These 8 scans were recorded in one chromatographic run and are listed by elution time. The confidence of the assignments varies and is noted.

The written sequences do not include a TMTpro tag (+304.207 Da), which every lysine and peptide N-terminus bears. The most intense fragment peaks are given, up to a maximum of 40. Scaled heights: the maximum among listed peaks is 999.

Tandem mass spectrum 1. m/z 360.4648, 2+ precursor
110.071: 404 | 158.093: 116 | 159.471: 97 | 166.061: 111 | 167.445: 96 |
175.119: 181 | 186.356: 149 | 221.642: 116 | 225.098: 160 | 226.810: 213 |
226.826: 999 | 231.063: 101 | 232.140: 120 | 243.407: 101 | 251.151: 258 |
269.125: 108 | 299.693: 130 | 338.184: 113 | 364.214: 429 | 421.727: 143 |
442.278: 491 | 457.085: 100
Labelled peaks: -
Likeliest peptide: no reliable match

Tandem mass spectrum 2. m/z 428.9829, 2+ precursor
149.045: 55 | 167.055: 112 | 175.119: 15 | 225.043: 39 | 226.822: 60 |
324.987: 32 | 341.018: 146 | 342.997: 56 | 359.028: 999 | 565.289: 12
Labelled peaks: -
Likeliest peptide: no peptide assigned

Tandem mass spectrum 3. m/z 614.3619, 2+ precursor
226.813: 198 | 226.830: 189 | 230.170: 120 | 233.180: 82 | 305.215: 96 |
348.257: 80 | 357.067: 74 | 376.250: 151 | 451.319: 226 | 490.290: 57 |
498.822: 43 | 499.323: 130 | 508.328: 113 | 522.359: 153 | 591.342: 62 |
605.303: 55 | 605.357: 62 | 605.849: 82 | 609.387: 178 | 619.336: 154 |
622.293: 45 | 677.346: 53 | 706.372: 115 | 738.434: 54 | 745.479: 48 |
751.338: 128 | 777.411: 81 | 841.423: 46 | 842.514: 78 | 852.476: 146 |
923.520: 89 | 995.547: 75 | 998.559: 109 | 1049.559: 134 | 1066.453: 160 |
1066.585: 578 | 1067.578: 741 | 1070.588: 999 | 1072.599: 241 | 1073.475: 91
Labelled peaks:
* 451.319 = y1
* 522.359 = y2
* 609.387 = y3
* 852.476 = y6
* 376.250 = b1
* 619.336 = b4
* 706.372 = b5
* 777.411 = b6
* 348.257 = a1
* 591.342 = a4
* 605.357 = precursor-H2O²⁺
* 605.849 = precursor-NH3²⁺
* 305.215 = whole tag
Likeliest peptide: ADGASAK (55%)

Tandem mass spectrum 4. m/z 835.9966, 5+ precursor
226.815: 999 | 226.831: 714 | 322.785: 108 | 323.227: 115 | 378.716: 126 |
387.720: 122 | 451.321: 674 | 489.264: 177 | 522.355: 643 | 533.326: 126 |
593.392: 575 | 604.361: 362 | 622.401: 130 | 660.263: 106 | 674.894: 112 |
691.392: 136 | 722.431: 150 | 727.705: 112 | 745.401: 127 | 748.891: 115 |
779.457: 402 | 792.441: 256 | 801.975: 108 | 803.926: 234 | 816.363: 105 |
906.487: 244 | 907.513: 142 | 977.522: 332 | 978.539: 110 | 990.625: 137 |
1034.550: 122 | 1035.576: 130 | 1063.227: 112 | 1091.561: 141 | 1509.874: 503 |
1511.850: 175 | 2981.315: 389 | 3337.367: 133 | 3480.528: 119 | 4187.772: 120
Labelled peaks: -
Likeliest peptide: no confident match

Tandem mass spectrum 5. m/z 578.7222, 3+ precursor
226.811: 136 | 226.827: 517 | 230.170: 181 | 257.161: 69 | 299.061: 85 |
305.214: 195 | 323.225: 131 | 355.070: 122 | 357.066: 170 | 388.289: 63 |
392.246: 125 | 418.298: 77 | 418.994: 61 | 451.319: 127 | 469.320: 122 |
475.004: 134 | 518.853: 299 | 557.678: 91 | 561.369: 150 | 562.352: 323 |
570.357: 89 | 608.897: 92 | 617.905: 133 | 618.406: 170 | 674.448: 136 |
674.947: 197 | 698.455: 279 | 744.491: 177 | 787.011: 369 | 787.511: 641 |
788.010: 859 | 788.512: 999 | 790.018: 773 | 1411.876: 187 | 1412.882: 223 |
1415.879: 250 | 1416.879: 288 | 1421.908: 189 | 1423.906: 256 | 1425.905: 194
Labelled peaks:
* 698.455 = y6
* 392.246 = b1
* 469.320 = b3²⁺
* 518.853 = b4²⁺
* 617.905 = b6²⁺
* 674.448 = b7²⁺
* 257.161 = y2-NH3
* 608.897 = b6-H2O²⁺
* 305.214 = whole tag
* 618.406 = b6²⁺ M+1
* 674.947 = b7²⁺ M+1
Likeliest peptide: SLKVPTLLVR (75%)

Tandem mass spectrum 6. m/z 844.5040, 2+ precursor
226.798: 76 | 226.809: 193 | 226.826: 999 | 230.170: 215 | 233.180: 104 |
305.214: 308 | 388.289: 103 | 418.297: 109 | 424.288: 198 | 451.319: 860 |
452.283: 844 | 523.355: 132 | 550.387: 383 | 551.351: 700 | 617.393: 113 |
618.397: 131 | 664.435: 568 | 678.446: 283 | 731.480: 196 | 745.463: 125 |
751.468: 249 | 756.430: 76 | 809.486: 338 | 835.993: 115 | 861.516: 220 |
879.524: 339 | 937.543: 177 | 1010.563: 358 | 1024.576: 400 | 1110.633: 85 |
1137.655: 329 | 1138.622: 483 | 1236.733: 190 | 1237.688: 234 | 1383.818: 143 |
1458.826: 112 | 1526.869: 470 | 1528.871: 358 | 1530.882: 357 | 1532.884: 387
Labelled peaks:
* 451.319 = y1
* 550.387 = y2
* 678.446 = y3
* 809.486 = y4
* 937.543 = y5
* 1024.576 = y6
* 1137.655 = y7
* 1236.733 = y8
* 452.283 = b1
* 551.351 = b2
* 664.435 = b3
* 751.468 = b4
* 879.524 = b5
* 1010.563 = b6
* 1138.622 = b7
* 1237.688 = b8
* 861.516 = b5-H2O
* 424.288 = a1
* 523.355 = a2
* 1110.633 = a7
* 835.993 = precursor-NH3²⁺
* 305.214 = whole tag
Likeliest peptide: FVLSQMQVK (99%)
Organism: Bdellovibrio bacteriovorus

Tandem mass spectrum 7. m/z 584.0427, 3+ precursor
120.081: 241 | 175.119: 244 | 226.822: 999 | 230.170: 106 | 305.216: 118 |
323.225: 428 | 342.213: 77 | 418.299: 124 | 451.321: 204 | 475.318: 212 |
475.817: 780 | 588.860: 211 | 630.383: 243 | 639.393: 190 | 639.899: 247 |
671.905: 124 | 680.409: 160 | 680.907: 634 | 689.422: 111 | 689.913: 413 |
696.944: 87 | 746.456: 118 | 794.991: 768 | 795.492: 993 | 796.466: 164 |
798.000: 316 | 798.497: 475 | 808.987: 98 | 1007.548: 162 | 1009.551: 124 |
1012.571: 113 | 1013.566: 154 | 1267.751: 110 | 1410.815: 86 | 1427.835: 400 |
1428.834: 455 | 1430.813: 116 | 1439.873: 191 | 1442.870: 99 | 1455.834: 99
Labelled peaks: -
Likeliest peptide: unidentified

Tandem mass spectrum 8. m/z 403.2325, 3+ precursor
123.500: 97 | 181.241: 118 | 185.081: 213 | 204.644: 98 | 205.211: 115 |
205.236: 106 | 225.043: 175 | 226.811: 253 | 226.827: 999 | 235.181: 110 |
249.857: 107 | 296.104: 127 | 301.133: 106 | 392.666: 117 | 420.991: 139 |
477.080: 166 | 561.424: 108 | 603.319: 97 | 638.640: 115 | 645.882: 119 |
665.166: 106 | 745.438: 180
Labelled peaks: -
Likeliest peptide: none found

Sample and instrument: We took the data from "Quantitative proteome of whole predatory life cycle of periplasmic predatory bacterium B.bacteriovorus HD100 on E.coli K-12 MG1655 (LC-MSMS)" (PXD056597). Sample: Bdellovibrio bacteriovorus HD100. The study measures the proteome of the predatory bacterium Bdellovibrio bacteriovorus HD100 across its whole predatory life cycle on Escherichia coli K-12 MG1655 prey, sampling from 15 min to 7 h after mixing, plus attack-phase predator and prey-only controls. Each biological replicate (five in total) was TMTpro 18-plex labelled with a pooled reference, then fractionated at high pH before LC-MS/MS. Sample conditions: strain: HD100 and K-12 MG1655; material: cell pellet; genotype: wild type; medium: Ca/HEPES buffer. Enzymatic digestion was performed using trypsin. Acquired on Orbitrap Fusion Lumos.